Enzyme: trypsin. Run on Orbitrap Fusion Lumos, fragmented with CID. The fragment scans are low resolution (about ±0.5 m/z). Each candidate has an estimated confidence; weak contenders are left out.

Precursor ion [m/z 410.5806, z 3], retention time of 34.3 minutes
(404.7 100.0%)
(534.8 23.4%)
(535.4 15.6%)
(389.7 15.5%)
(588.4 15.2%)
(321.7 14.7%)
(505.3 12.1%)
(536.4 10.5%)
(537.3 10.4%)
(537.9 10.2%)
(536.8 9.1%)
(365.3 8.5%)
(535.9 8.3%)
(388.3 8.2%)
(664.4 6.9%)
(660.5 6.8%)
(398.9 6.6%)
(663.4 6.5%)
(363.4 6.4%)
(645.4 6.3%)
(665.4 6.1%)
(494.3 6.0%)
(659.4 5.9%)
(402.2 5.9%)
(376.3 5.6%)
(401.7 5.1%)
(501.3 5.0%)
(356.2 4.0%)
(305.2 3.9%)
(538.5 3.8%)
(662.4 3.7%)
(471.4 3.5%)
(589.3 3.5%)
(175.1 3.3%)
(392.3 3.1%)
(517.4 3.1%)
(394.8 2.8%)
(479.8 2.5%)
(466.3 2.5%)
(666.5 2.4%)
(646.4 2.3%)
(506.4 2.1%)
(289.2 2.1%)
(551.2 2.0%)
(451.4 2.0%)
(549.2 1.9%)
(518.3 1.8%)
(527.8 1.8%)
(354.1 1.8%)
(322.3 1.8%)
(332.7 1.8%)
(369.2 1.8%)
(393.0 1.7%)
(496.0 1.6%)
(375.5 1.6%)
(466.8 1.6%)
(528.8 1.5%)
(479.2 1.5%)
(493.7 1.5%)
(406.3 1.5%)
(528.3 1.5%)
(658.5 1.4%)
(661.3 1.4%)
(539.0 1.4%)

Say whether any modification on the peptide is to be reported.
Yes, it bears a TMTpro tag on the N-terminus.

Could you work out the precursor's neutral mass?
The m/z less the proton mass (1.00728), all multiplied by 3, is 1228.720 Da.

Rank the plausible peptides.
1. (tmtpro)-TVHSVINR - 85%
2. (tmtpro)-TVHSVLNR - 10%

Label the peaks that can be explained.
175.1 -> y1, 289.2 -> y2, 402.2 -> y3, 501.3 -> y4, 588.4 -> y5, 363.4 -> y6^2+, 505.3 -> b2, 321.7 -> b3^2+, 365.3 -> b4^2+, 471.4 -> b6^2+, 404.7 -> precursor-H2O^3+, 506.4 -> b2 M+1, 589.3 -> y5 M+1

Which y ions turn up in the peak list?
y1, y2, y3, y4, y5 and y6.

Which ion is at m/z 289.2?
m/z 289.2 corresponds to y2, i.e. the last 2 residues (NR), charge 1+.

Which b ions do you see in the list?
b2, b3, b4 and b6.